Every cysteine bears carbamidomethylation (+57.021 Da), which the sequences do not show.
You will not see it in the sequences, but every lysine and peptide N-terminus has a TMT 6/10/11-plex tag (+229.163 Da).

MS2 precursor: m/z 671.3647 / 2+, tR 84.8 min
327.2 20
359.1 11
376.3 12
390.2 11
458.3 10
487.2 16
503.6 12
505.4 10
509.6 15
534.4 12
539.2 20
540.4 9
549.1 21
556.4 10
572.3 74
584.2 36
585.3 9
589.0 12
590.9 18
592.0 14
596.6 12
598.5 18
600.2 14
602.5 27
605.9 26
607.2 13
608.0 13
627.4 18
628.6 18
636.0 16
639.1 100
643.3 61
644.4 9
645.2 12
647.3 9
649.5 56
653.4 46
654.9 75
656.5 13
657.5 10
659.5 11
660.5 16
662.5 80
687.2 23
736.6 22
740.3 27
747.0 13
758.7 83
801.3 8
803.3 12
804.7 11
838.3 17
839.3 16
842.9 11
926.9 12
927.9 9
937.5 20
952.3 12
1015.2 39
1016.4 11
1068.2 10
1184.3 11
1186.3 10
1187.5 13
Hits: {"CIYTAVMVR": "90%"}
PTMs: only the fixed ones; Elemental formula: C56[13C]4H101N14[15N]O15S2; Bonds covered: 3 of 8; Species: Homo sapiens
Marked peaks: p-H2O++ at 662.5, b6 at 937.5, b5 at 838.3, b1 at 390.2

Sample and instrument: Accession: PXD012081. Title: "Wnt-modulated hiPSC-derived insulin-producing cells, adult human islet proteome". Species of origin: Homo sapiens. Sample conditions: run type: fraction series; material: hiPSC-derived pancreatic endocrine cells and adult pancreatic islets (mixed in TMT pool); extract: basic pH reversed-phase peptide fraction. Digest: trypsin. Instrument used: Orbitrap Fusion. Fragmentation used: CID. Fragment tolerance: 0.5 m/z.